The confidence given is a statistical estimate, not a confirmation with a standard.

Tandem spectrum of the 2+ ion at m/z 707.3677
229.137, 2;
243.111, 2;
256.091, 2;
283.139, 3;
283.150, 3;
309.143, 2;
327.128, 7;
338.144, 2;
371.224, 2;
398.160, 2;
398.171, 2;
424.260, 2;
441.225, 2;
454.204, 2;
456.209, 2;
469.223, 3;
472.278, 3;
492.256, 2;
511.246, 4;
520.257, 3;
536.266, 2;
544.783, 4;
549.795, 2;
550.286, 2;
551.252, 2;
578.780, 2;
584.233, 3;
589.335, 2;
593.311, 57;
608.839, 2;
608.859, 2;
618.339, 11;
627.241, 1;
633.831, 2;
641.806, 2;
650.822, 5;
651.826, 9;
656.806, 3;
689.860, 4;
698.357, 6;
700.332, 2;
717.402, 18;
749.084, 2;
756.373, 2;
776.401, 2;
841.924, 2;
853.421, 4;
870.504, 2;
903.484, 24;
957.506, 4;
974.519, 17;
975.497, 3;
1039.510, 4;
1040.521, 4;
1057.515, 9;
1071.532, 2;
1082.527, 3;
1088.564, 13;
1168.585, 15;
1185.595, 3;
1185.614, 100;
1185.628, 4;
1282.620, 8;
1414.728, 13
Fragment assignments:
| m/z | ion |
|---|---|
| 618.339 | y4 |
| 717.402 | y5 +V |
| 903.484 | y6 +W |
| 974.519 | y7 +A |
| 1088.564 | y8 +N |
| 544.783 | y8++ |
| 1185.614 | y9 +P |
| 593.311 | y9++ |
| 650.822 | y10++ +D |
| 511.246 | b5 |
| 957.506 | y7-NH3 |
| 1071.532 | y8-NH3 |
| 536.266 | y8-NH3++ |
| 1168.585 | y9-NH3 |
| 1282.620 | y10-H2O |
| 698.357 | precursor-H2O++ |
| 283.139 | int PNA |
| 327.128 | int DPN |
Proposed sequence: IDPNAWVERWK
Chance of being right: 99%
Elemental formula: C66H96N18O17 | Calculated mass: 1412.7201 Da | Mass error: +0.5 ppm | Protein: Beta-galactosidase (lacZ, Q8X685) | Taxon: Escherichia coli | Precursor neutral mass: 1412.721 Da

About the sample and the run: The study covers Saccharomyces cerevisiae and Escherichia coli str. K-12 substr. W3110. Sample details: extract: newly synthesised protein eluate (amino acid-blocked streptavidin beads). The proteins were cleaved with trypsin. Instrument for these spectra: Bruker Daltonics timsTOF series.